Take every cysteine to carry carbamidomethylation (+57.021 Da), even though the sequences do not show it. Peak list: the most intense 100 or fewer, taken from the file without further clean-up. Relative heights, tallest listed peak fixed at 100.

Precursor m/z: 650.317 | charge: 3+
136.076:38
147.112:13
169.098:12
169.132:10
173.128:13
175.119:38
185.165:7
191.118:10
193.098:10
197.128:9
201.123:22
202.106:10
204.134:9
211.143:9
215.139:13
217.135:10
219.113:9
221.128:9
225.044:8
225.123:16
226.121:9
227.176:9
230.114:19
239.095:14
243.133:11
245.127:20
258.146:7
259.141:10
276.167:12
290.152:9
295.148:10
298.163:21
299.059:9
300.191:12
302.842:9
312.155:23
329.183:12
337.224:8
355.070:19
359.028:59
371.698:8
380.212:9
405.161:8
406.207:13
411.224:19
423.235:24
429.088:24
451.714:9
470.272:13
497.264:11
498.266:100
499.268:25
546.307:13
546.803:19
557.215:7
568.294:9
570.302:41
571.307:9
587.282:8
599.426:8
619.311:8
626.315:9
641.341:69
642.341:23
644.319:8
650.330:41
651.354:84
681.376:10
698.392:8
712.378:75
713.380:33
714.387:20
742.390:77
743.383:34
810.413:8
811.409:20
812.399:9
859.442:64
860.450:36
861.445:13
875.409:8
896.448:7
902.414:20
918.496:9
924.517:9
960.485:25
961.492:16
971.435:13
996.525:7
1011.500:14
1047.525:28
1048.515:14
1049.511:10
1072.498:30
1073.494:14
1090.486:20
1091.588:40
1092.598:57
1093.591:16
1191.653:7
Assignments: 175.119 (y1), 276.167 (y2), 423.235 (y3), 570.302 (y4), 641.341 (y5), 712.378 (y6), 859.442 (y7), 960.485 (y8), 1047.525 (y9), 498.266 (b4), 298.163 (b5++), 742.390 (b6), 371.698 (b6++), 902.414 (b7), 451.714 (b7++), 1090.486 (b9), 259.141 (y2-NH3), 406.207 (y3-NH3), 971.435 (b8-H2O), 1072.498 (b9-H2O), 470.272 (a4), 644.319 (parent-H2O+++), 169.132 (int(VP-CO)), 173.128 (int(TV-CO)), 191.118 (int(FA-CO)), 197.128 (int(VP)), 201.123 (int(TV)), 217.135 (int(PF-CO)), 219.113 (int(FA)), 245.127 (int(PF)), 290.152 (int(FAA)), 405.161 (int(PFC)), 499.268 (b4 isotope), 571.307 (y4 isotope), 642.341 (y5 isotope), 713.380 (y6 isotope), 714.387 (y6 2nd isotope), 860.450 (y7 isotope), 861.445 (y7 2nd isotope), 961.492 (y8 isotope), 1073.494 (b9-H2O isotope)
Ranking:
1. [Delta:H(2)C(2)]-DRTVPFCSTFAAFFTR - 0.60
2. something unlisted - 0.40

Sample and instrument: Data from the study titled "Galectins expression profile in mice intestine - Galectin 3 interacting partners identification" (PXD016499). The material is from Mus musculus. Sample details: strain: C57BL/6; material: jejunum enterocytes. Protein digestion was performed with trypsin. Spectra were acquired by HCD fragmentation.